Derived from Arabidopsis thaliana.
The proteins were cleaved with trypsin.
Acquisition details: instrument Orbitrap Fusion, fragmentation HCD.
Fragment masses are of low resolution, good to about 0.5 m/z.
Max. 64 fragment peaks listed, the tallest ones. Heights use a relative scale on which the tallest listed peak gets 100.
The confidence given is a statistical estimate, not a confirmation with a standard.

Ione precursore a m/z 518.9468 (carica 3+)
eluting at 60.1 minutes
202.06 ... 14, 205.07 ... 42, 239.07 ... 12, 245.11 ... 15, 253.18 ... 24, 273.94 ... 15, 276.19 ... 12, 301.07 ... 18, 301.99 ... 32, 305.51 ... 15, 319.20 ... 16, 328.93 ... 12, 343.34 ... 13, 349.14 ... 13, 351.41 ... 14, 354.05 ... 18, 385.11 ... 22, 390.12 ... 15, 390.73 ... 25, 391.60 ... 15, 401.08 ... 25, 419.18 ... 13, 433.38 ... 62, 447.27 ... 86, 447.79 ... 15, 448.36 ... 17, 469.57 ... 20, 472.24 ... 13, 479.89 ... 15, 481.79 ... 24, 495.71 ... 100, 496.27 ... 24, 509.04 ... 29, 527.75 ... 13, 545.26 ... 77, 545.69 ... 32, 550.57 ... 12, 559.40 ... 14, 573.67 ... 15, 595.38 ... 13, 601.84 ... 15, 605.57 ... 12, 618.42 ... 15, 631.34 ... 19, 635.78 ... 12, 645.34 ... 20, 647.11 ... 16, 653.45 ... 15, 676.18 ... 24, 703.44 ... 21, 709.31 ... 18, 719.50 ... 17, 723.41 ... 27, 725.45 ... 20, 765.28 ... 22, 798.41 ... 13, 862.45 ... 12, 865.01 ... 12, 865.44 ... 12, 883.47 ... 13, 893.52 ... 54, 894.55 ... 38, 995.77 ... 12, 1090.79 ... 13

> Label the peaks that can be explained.
205.07  y2
319.20  y3
390.73  b8^2+
447.27  b9^2+
495.71  b10^2+
545.26  b11^2+
645.34  y6-NH3
676.18  b13^2+
719.50  b14^2+
723.41  b7
893.52  b9
894.55  b9 isotope

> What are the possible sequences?
KGGTEHLGLPVFNSV - 99%

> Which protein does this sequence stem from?
Succinate--CoA ligase [ADP-forming] subunit alpha-1, mitochondrial (At5g08300, P68209), residues 92 to 106.

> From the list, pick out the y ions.
y2 and y3.

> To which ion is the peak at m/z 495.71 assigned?
The m/z 495.71 peak is b10^2+, meaning the first 10 residues (KGGTEHLGLP), charge 2+.